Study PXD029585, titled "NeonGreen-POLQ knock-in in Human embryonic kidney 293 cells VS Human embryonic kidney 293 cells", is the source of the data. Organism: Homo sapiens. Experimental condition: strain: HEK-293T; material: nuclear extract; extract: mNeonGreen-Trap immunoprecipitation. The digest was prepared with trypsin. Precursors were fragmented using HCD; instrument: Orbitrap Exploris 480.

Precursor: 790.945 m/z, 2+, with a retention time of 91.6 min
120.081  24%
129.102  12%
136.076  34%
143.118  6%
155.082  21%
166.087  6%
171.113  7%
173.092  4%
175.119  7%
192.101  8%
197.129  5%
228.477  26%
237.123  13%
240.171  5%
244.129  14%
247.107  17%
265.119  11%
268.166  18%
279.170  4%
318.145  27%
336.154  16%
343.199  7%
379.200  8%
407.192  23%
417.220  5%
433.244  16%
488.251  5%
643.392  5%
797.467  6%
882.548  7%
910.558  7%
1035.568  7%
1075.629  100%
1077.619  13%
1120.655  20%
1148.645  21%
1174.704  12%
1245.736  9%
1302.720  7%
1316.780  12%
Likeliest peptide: YTAAVPYRLLPGIF (very strong, 99%)
Mods: none
Elemental formula: C78H117N17O18
Theoretical neutral mass: 1579.8762 Da
Backbone bonds with an ion: 8 of 13
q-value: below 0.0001
Taxon: Homo sapiens
Assigned peaks: F immonium 120.081, Y immonium 136.076, int AV-CO 143.118, int PG 155.082, y_1 166.087, int AV 171.113, int TA 173.092, int VP 197.129, a_2 237.123, int TAA 244.129, b_2-H2O 247.107, b_2 265.119, int AVP 268.166, y_2 279.170, b_3-H2O 318.145, b_3 336.154, int TAAV 343.199, a_4 379.200, b_4 407.192, y_4 433.244, b_5-H2O 488.251, int PYRLL 643.392, b_9 1035.568, y_9 1075.629, a_10 1120.655, b_10 1148.645, y_10 1174.704, y_11 1245.736, b_12 1302.720, y_12 1316.780